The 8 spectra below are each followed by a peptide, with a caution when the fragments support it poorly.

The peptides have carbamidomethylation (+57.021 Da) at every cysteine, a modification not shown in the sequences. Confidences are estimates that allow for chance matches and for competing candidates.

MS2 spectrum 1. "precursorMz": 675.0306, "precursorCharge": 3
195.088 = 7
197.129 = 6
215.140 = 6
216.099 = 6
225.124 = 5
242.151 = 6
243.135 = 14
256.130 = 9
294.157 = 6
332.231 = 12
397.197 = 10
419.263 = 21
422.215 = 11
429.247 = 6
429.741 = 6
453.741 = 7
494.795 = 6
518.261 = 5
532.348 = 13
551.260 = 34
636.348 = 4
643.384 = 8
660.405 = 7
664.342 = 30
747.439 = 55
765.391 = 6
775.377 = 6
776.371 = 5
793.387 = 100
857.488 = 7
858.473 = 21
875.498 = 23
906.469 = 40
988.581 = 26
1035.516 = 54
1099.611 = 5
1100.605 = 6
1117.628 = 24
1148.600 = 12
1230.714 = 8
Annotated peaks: none
Peptide candidates: unassigned

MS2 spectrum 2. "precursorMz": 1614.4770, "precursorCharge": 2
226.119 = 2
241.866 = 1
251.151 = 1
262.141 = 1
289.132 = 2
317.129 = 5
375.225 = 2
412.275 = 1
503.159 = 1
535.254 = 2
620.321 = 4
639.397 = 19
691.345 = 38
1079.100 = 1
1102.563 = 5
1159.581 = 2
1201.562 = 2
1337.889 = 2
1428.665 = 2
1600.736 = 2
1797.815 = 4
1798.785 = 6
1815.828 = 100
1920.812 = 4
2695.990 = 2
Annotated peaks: none
Peptide candidates: unassigned

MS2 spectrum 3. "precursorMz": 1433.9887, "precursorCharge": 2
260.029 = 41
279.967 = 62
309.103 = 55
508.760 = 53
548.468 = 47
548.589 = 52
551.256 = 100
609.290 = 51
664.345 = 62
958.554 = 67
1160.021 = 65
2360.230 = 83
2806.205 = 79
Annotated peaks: none
Peptide candidates: none found

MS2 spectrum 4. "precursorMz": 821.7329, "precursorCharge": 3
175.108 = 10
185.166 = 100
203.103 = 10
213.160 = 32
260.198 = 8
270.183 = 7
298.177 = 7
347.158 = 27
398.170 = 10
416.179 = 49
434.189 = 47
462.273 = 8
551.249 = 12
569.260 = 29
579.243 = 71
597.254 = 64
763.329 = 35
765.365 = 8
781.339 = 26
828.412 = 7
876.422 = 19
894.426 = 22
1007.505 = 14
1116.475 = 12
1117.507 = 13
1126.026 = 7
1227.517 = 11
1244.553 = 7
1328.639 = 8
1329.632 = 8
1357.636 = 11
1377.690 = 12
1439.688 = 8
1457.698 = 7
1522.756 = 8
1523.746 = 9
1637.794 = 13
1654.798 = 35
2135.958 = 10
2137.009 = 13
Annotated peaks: none
Peptide candidates: none found

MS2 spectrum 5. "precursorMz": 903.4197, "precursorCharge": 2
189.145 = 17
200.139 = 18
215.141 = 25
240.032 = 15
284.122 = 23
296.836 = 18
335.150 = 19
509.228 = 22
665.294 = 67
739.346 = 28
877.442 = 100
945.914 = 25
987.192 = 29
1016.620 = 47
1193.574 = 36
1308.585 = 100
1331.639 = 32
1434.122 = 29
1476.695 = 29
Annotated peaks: none
Peptide candidates: no reliable match

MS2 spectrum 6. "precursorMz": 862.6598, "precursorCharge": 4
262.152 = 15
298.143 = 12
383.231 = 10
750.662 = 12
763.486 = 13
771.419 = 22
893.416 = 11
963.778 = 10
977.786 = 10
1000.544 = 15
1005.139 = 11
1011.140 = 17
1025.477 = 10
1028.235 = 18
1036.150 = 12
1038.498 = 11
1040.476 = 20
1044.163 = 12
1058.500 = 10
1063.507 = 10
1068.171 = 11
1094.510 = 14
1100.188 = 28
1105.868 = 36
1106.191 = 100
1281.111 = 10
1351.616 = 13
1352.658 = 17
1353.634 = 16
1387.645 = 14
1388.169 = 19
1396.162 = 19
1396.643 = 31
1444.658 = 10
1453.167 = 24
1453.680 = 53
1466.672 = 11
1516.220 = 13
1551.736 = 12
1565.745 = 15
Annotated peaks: none
Peptide candidates: not identified

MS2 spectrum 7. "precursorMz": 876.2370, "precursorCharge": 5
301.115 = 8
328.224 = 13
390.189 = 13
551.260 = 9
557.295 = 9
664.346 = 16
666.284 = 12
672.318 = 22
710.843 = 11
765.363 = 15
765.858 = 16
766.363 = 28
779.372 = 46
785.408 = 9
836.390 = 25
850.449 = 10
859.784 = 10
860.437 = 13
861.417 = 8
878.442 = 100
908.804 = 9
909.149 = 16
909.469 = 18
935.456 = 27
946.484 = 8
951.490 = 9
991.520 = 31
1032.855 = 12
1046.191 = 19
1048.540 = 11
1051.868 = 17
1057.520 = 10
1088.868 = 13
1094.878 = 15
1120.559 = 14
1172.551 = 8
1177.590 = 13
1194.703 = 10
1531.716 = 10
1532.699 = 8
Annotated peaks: none
Peptide candidates: unknown

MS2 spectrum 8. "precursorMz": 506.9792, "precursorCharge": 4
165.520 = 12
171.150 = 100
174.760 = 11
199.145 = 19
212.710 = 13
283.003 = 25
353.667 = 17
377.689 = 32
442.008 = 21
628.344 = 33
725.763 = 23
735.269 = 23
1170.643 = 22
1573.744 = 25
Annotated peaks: none
Peptide candidates: no peptide assigned

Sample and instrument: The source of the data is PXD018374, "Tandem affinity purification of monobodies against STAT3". Biological source: Homo sapiens. Tandem affinity purification of tagged monobodies against STAT3 from two human leukemia cell lines to test target specificity. Each lane of the SDS-PAGE gel was cut into 4 slices, giving 16 samples. The design is an affinity-enrichment experiment using two monobodies in Jurkat and K562 cells. Which instrument? Q Exactive.